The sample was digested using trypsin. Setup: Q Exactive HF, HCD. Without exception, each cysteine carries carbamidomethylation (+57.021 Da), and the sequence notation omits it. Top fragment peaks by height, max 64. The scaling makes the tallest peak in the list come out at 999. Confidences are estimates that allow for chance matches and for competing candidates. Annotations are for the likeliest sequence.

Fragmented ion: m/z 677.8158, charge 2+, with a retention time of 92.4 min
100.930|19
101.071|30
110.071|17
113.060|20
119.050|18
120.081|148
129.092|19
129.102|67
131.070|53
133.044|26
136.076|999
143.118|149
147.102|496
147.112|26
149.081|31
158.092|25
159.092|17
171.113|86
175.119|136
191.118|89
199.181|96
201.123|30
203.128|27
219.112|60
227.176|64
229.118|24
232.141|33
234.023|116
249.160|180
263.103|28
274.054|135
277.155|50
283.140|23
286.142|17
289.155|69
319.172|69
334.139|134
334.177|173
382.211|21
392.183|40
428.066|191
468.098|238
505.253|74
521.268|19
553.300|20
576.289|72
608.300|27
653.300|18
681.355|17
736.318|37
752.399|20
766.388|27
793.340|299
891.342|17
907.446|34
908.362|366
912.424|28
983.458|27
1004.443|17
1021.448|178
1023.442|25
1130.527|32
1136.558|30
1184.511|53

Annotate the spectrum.
y1 at 175.119 | y2 at 232.141 | y3 at 319.172 | y4 at 505.253 | y5 at 576.289 | y6 at 736.318 | y7 at 793.340 | y8 at 908.362 | y9 at 1021.448 | y10 at 1184.511 | b2 at 171.113 | b3 at 334.177 | y1-NH3 at 158.092 | y8-NH3 at 891.342 | a2 at 143.118 | int LD-CO at 201.123 | int LD at 229.118 | int LY-CO at 249.160 | int LY at 277.155 | int LDG at 286.142 | int YLD at 392.183 | immonium C(cam) at 133.044 | immonium Y at 136.076 | immonium W at 159.092

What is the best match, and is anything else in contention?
{"GLYLDGCAWSGR": 0.99}